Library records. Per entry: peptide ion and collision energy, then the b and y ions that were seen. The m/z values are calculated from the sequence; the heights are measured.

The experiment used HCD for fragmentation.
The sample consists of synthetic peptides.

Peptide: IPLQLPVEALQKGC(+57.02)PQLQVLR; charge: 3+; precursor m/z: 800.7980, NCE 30
175.119	95	y1
211.144	255	b2
288.203	28	y2
324.228	79	b3
387.271	36	y3
427.266	33	y7^2
452.287	372	b4
515.330	27	y4
565.371	185	b5
599.840	93	y10^2
628.414	19	y5
663.869	30	y11^2
755.930	78	y13^2
774.434	30	b14^2
820.451	48	y14^2
853.525	237	y7
869.985	35	y15^2
890.535	33	b8
918.512	999	y16^2
961.572	81	b9
975.054	242	y17^2
1013.556	169	y8
1039.083	206	y18^2
1070.578	297	y9
1095.625	159	y19^2
1198.672	80	y10
1202.714	44	b11
1326.731	55	y11

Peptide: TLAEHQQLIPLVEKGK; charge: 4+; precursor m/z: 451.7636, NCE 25
147.113	13	y1
204.134	12	y2
215.139	248	b2
280.674	21	y5^2
286.176	11	b3
332.229	43	y3
385.742	800	y7^2
404.701	31	b7^2
442.284	35	y8^2
461.272	108	y4
463.945	12	y12^3
498.826	4	y9^2
506.959	20	y13^3
517.785	53	b9^2
530.638	345	y14^3
552.278	10	b5
560.340	193	y5
566.311	34	b10^2
568.333	55	y15^3
673.424	73	y6
680.336	10	b6
695.414	12	y12^2
770.477	999	y7
808.395	27	b7
883.561	18	y8
921.479	41	b8
1034.563	24	b9

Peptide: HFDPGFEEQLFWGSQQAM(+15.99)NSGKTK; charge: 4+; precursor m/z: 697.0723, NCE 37
147.113	144	y1
248.160	325	y2
261.134	16	y7^3
277.622	17	b5^2
285.135	454	b2
376.255	76	y3
400.162	852	b3
415.677	142	b7^2
426.716	11	y8^2
433.277	191	y4
480.198	74	b8^2
490.745	23	y9^2
497.214	33	b4
520.309	184	y5
544.228	24	b9^2
554.236	999	b5
554.774	31	y10^2
598.290	108	y11^2
600.770	56	b10^2
626.801	412	y12^2
634.352	222	y6
674.304	82	b11^2
701.304	851	b6
719.841	449	y13^2
781.387	174	y7
793.375	238	y14^2
830.347	650	b7
849.917	73	y15^2
852.424	281	y8
959.389	200	b8
980.483	142	y9
1087.448	304	b9
1108.542	56	y10
1195.574	70	y11
1200.532	91	b10
1252.595	208	y12
1347.600	32	b11
1438.674	51	y13

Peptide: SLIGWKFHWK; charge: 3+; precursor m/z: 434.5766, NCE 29
147.113	166	y1
201.123	454	b2
314.207	39	b3
333.192	236	y2
373.211	57	y5^2
466.250	168	y6^2
470.251	90	y3
494.761	839	y7^2
551.303	999	y8^2
607.845	82	y9^2
617.319	220	y4
745.414	228	y5
931.494	60	y6
988.515	136	y7

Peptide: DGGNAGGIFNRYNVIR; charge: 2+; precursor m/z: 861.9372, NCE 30
175.119	111	y1
230.077	8	b3
288.203	14	y2
344.120	17	b4
387.271	7	y3
415.157	17	b5
501.314	6	y4
642.284	8	b8
654.862	8	y11^2
664.378	19	y5
668.805	6	b13^2
690.381	28	y12^2
718.339	26	b14^2
747.402	5	y13^2
775.913	8	y14^2
804.424	999	y15^2
1059.497	8	b11
1222.560	7	b12
1336.603	6	b13
1435.671	16	b14
1548.755	49	b15

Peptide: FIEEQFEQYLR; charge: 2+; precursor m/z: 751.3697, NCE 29
175.119	180	y1
261.160	472	b2
288.203	118	y2
390.202	178	b3
428.222	11	y6^2
451.266	183	y3
492.251	30	y7^2
519.245	80	b4
579.325	258	y4
621.293	11	y9^2
647.304	47	b5
677.836	13	y10^2
708.367	357	y5
794.372	25	b6
855.436	562	y6
923.415	12	b7
983.495	390	y7
1051.473	9	b8
1112.537	489	y8
1214.536	5	b9
1241.580	999	y9
1354.664	37	y10

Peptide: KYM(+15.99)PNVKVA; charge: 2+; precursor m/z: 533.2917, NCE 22
189.123	153	y2
292.166	16	b2
317.218	44	y3
325.652	3	b5^2
416.287	5	y4
439.201	52	b3
469.244	16	y8^2
488.768	999	b8^2
627.382	70	y6
650.297	19	b5
749.365	233	b6
774.418	27	y7
877.460	213	b7
937.481	69	y8

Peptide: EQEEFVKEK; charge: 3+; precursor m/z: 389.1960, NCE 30
147.113	448	y1
252.163	149	y4^2
276.155	539	y2
325.697	512	y5^2
390.219	166	y6^2
404.250	999	y3
454.740	86	y7^2
503.319	658	y4
650.387	417	y5
779.430	89	y6

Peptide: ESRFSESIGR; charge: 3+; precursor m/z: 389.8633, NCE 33
175.119	770	y1
217.082	106	b2
232.140	999	y2
345.224	695	y3
373.183	116	b3
432.257	988	y4
476.254	889	y8^2
519.770	220	y9^2
520.251	155	b4
561.299	318	y5
607.283	192	b5
648.331	59	y6
736.326	120	b6
823.358	66	b7

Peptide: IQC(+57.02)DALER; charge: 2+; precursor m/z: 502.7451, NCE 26
175.119	37	y1
242.150	291	b2
304.162	56	y2
382.174	32	y6^2
402.181	30	b3
417.246	46	y3
446.203	184	y7^2
488.283	84	y4
517.208	6	b4
588.245	5	b5
603.310	144	y5
701.329	2	b6
763.340	999	y6
891.399	130	y7